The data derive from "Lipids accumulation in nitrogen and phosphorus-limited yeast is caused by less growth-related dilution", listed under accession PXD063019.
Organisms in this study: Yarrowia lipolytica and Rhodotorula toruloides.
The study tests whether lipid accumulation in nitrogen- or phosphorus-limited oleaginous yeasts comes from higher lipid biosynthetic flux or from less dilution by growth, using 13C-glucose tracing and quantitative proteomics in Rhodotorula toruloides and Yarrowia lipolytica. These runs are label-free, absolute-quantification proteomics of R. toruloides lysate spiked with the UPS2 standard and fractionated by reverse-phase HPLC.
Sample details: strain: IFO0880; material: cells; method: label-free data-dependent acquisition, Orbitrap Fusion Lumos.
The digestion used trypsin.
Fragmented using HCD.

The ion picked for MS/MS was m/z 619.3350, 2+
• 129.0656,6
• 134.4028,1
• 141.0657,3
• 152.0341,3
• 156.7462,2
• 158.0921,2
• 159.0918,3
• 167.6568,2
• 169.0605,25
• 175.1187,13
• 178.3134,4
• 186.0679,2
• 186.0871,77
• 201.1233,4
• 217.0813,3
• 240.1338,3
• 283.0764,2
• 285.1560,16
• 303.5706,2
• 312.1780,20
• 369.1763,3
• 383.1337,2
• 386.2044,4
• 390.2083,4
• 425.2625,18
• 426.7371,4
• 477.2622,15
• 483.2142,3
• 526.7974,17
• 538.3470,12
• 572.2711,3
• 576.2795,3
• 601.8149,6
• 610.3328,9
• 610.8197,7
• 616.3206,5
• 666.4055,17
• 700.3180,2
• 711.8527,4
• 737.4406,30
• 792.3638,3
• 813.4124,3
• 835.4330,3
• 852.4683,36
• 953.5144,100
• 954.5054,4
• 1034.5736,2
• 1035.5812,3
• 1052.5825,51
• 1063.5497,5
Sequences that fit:
- GQVTDAQIIHR	99%
Precursor mass error: -1.6 ppm
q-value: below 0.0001
Precursor neutral mass: 1236.655 Da
Assigned peaks:
* 953.5144 = y8
* 186.0871 = b2
* 1052.5825 = y9
* 852.4683 = y7
* 737.4406 = y6
* 169.0605 = b2-NH3
* 312.1780 = y2
* 425.2625 = y3
* 526.7974 = y9 2+
* 666.4055 = y5
* 285.1560 = b3
* 477.2622 = y8 2+
* 175.1187 = y1
* 538.3470 = y4
* 610.3328 = p-H2O 2+
* 610.8197 = p-NH3 2+
* 1063.5497 = b10
* 386.2044 = b4
* 426.7371 = y7 2+
* 201.1233 = int. VT
* 835.4330 = y7-NH3
* 483.2142 = b5-H2O
* 813.4124 = b8
* 217.0813 = int. TD
* 572.2711 = b6
* 369.1763 = b4-NH3
* 1034.5736 = y9-H2O
* 700.3180 = b7
* 158.0921 = a2